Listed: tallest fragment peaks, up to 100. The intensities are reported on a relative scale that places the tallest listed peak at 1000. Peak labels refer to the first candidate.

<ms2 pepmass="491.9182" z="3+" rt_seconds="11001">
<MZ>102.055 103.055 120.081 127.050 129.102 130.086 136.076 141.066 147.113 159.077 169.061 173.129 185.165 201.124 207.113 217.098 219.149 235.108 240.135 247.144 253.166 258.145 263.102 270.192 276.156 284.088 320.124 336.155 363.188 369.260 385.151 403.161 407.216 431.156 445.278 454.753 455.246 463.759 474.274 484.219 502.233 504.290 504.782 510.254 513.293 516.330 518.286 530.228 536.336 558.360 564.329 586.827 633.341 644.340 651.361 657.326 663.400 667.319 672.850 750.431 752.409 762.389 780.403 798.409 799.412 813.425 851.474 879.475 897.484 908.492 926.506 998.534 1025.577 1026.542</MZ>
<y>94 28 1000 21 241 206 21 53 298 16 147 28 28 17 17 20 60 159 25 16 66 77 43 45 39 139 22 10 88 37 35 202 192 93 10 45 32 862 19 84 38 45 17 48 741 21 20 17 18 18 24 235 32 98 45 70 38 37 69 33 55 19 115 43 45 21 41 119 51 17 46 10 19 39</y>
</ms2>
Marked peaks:
y1 +K 147.11
y2 +E 276.16
y3 +S 363.19
y4 +F 510.25
y5 +F 657.33
y6 +R 813.43
y6 2+ 407.22
y7 +L 926.51
y7 2+ 463.76
y8 +V 1025.58
y8 2+ 513.29
y9 2+ +F 586.83
y10 2+ +D 644.34
y11 2+ +G 672.85
y1-H2O 129.10
y1-NH3 130.09
y2-H2O 258.15
y7-H2O 908.49
y7-H2O 2+ 454.75
y7-NH3 2+ 455.25
y8-H2O 2+ 504.29
y8-NH3 2+ 504.78
b2-H2O 169.06
b3-H2O 284.09
b4-H2O 431.16
b5-H2O 530.23
b7-H2O 799.41
a1 102.06
a2 159.08
internal FS-CO 207.11
internal FS-H2O 217.10
internal FV-CO 219.15
internal FS 235.11
internal FV 247.14
internal DF 263.10
internal LR 270.19
internal GDF 320.12
internal VLR 369.26
internal FVLR 516.33
internal LRFF 564.33
F immonium 120.08
Call: EGDFVLRFFSEK, 99%
Modifications: none; Molecular formula: C69H100N16O20; Precursor error: +1.9 ppm; Backbone bonds with an ion: 11 of 11; Source protein: Calpain-1 catalytic subunit (CAPN1, P07384); Protein positions: 506-517; Protein's organism: Homo sapiens; Measured neutral mass: 1472.733 Da; Residues whose order the peaks leave open: none

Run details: This sample is of Homo sapiens origin. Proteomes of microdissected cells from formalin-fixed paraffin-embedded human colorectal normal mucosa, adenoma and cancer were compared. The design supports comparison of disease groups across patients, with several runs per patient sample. Enzyme used for proteolysis: trypsin. Fragmentation used: HCD.